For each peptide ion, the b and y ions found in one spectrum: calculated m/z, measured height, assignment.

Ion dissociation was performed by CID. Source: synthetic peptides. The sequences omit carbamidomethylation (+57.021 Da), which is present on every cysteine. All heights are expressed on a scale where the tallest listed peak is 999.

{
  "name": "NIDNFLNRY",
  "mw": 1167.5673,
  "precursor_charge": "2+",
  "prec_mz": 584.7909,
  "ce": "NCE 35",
  "peak_list": [[182.081, 30, "y1"], [228.134, 217, "b2"], [283.158, 1, "y4^2+"], [338.182, 124, "y2"], [343.161, 58, "b3"], [452.225, 357, "y3"], [457.204, 72, "b4"], [494.254, 500, "b8^2+"], [527.769, 73, "y8^2+"], [565.309, 361, "y4"], [604.273, 173, "b5"], [712.378, 149, "y5"], [717.357, 104, "b6"], [826.421, 184, "y6"], [831.400, 32, "b7"], [941.448, 999, "y7"], [987.501, 70, "b8"], [1054.532, 2, "y8"]]
}

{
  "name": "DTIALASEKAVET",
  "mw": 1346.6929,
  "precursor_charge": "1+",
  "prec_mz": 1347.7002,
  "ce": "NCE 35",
  "peak_list": [[401.203, 14, "b4"], [419.214, 1, "y4"], [514.287, 38, "b5"], [547.309, 75, "y5"], [585.324, 107, "b6"], [672.356, 49, "b7"], [676.351, 24, "y6"], [763.383, 70, "y7"], [801.399, 93, "b8"], [834.420, 44, "y8"], [929.494, 67, "b9"], [947.504, 35, "y9"], [1000.531, 786, "b10"], [1018.542, 40, "y10"], [1099.599, 999, "b11"], [1131.626, 12, "y11"], [1228.642, 730, "b12"], [1232.673, 99, "y12"]]
}

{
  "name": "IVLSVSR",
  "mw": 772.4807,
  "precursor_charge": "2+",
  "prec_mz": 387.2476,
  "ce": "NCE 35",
  "peak_list": [[175.119, 54, "y1"], [213.160, 451, "b2"], [262.151, 23, "y2"], [281.171, 36, "y5^2+"], [326.244, 85, "b3"], [330.706, 2, "y6^2+"], [361.219, 31, "y3"], [413.276, 27, "b4"], [448.251, 143, "y4"], [512.344, 11, "b5"], [561.336, 999, "y5"], [599.376, 4, "b6"], [660.404, 21, "y6"]]
}

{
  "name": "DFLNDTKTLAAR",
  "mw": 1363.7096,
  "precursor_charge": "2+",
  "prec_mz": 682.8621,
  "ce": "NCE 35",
  "peak_list": [[246.156, 71, "y2"], [263.103, 279, "b2"], [317.193, 117, "y3"], [330.214, 19, "y6^2+"], [376.187, 108, "b3"], [380.737, 42, "y7^2+"], [430.277, 151, "y4"], [438.251, 35, "y8^2+"], [468.227, 6, "b8^2+"], [490.230, 59, "b4"], [495.272, 403, "y9^2+"], [531.325, 553, "y5"], [551.814, 889, "y10^2+"], [560.288, 10, "b10^2+"], [595.806, 6, "b11^2+"], [605.257, 135, "b5"], [625.349, 999, "y11^2+"], [659.420, 308, "y6"], [706.304, 93, "b6"], [760.468, 635, "y7"], [834.399, 25, "b7"], [875.495, 459, "y8"], [935.447, 60, "b8"], [989.537, 668, "y9"], [1048.531, 49, "b9"], [1102.621, 132, "y10"], [1119.568, 38, "b10"], [1190.605, 37, "b11"]]
}

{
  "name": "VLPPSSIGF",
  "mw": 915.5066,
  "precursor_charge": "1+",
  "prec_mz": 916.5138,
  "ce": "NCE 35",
  "peak_list": [[310.213, 1, "b3"], [336.192, 1, "y3"], [407.265, 1, "b4"], [423.224, 1, "y4"], [494.297, 2, "b5"], [510.256, 1, "y5"], [581.329, 16, "b6"], [607.309, 10, "y6"], [694.413, 143, "b7"], [704.361, 999, "y7"], [751.435, 42, "b8"], [817.445, 3, "y8"]]
}

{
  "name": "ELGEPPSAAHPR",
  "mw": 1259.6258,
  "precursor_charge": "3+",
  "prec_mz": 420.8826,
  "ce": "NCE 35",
  "peak_list": [[175.119, 9, "y1"], [205.119, 6, "y3^2+"], [240.638, 17, "y4^2+"], [243.134, 32, "b2"], [272.172, 79, "y2"], [276.156, 15, "y5^2+"], [300.155, 2, "b3"], [319.672, 83, "y6^2+"], [368.198, 999, "y7^2+"], [409.231, 216, "y3"], [416.725, 313, "y8^2+"], [429.198, 10, "b4"], [480.268, 50, "y4"], [481.246, 32, "y9^2+"], [495.238, 1, "b10^2+"], [509.757, 297, "y10^2+"], [551.305, 53, "y5"], [623.304, 1, "b6"], [638.337, 168, "y6"], [710.336, 1, "b7"], [735.390, 201, "y7"]]
}

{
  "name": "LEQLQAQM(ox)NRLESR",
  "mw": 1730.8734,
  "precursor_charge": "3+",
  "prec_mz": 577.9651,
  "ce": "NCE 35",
  "peak_list": [[175.119, 3, "y1"], [196.100, 1, "y3^2+"], [243.134, 99, "b2"], [262.151, 32, "y2"], [330.693, 8, "y5^2+"], [371.193, 96, "b3"], [387.714, 24, "y6^2+"], [391.194, 6, "y3"], [461.232, 54, "y7^2+"], [484.277, 59, "b4"], [504.278, 16, "y4"], [525.261, 142, "y8^2+"], [560.780, 223, "y9^2+"], [612.335, 38, "b5"], [614.809, 8, "b10^2+"], [624.809, 229, "y10^2+"], [660.379, 4, "y5"], [671.351, 7, "b11^2+"], [681.351, 393, "y11^2+"], [683.372, 31, "b6"], [735.872, 46, "b12^2+"], [745.381, 999, "y12^2+"], [774.422, 2, "y6"], [809.902, 112, "y13^2+"], [811.431, 25, "b7"], [921.457, 1, "y7"], [958.466, 3, "b8"], [1049.516, 1, "y8"], [1072.509, 1, "b9"], [1228.610, 3, "b10"]]
}